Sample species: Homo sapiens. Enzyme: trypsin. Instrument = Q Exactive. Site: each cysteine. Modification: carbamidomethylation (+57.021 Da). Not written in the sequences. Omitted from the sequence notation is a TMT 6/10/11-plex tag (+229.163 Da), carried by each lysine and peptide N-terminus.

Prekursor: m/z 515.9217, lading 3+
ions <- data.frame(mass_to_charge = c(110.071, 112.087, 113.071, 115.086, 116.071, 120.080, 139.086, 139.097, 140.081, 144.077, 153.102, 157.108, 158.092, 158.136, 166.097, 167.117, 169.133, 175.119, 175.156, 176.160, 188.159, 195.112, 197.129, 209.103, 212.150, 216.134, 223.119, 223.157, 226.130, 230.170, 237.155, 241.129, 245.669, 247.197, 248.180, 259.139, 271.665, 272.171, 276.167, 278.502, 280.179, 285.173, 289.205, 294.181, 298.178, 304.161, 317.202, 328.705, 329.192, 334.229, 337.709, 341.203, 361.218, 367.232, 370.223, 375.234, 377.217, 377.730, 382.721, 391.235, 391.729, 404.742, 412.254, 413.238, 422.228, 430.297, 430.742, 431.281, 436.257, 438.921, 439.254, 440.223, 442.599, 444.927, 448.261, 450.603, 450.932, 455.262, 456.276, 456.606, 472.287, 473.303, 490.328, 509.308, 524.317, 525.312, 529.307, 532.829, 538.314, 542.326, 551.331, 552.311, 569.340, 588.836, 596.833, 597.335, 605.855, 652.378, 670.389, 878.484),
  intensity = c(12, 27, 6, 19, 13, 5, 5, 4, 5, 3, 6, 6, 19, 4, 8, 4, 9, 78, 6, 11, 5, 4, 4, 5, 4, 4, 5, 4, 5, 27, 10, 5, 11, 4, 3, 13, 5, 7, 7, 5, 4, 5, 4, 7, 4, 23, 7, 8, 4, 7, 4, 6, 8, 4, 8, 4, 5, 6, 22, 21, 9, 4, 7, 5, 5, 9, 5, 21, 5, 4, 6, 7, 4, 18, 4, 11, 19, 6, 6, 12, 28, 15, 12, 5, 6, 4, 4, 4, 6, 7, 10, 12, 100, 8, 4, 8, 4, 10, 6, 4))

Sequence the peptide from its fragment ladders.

Neutral precursor mass: 1544.743 Da, from m/z 515.9217 at charge 3+.

Start at 19.018 (water plus a proton) and follow the y series from the C-terminus:
y1 175.119: +156.101 = R
y2 276.167: +101.048 = T
y3 375.234: +99.067 = V
y4 472.287: +97.053 = P
y5 569.340: +97.053 = P
Last y -> MH+ (whole peptide): 976.41 = residues not identified by this step

b-ion ladder, read starting at the N-terminus, from a single proton (1.007):
b1 317.202: +316.195 = S with the terminal +229.16
b2 473.303: +156.101 = R

b 473.303 plus y 569.340 differs from the neutral mass plus two protons by 504.11 = residues not identified by this step

Sequence with mass gaps: SR[gap 504.11]PPVTR.

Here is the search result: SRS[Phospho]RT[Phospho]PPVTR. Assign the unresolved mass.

S[Phospho]RT[Phospho] accounts for the 504.11 gap (calc. 504.113).
Its calculated mass is 1544.743 Da, and the precursor gives 1544.743.

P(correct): 99%
What each peak is: 112.087 is Imm-R-NH3 | 157.108 is y1-H2O | 158.092 is y1-NH3 | 175.119 is y1 | 230.170 is intact tag | 237.155 is b2^2 | 259.139 is y2-NH3 | 271.665 is b3-H3PO4^2 | 276.167 is y2 | 285.173 is y5^2 | 289.205 is a1 | 294.181 is internal PPV | 298.178 is internal PVT | 317.202 is b1 | 375.234 is y3 | 404.742 is y7-H3PO4^2 | 440.223 is b5-H3PO4^2 | 455.262 is y4-NH3 | 456.276 is b2-NH3 | 472.287 is y4 | 473.303 is b2 | 542.326 is b3-H3PO4 | 551.331 is y5-H2O | 552.311 is y5-NH3 | 569.340 is y5 | 652.378 is y6-H3PO4